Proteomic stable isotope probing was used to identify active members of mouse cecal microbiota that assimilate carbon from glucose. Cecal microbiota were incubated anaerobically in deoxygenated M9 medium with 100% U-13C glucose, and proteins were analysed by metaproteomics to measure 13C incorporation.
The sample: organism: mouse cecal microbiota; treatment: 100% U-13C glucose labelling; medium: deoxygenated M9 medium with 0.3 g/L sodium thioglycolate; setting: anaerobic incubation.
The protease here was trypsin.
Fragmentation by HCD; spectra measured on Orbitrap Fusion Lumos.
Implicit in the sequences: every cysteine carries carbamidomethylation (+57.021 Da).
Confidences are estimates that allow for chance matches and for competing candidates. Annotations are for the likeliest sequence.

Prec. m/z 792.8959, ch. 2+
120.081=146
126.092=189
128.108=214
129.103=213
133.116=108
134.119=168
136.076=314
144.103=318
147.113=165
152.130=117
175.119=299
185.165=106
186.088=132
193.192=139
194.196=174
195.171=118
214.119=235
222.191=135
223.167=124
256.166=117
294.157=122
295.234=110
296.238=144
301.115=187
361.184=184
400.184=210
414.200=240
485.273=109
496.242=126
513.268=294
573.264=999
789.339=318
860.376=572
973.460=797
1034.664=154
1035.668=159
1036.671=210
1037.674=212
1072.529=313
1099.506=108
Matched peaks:
| m/z | ion |
|---|---|
| 175.12 | y1 +R |
| 361.18 | y3 +AD |
| 573.26 | y5 +PD |
| 789.34 | y7 +TD |
| 860.38 | y8 +A |
| 973.46 | y9 +L |
| 1072.53 | y10 +V |
| 214.12 | b2 +VN |
| 400.18 | b4 +AD |
| 513.27 | b5 +L |
| 496.24 | b5-17 |
| 485.27 | a5 |
| 186.09 | internal NA |
| 301.12 | internal NAD |
| 414.20 | internal NADL |
Top candidate: VNADLVLATDPDADR
Confidence: 0.99
Alternatives: none close
PTMs: none
Chemical formula: C66H109N19O26
Calculated monoisotopic mass: 1583.7791 Da
Precursor mass error: -1.2 ppm
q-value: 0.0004
Observed mass: 1583.777 Da
Order not shown by the fragments: V1-N2, A3-D4, T9-D10, P11-D12, A13-D14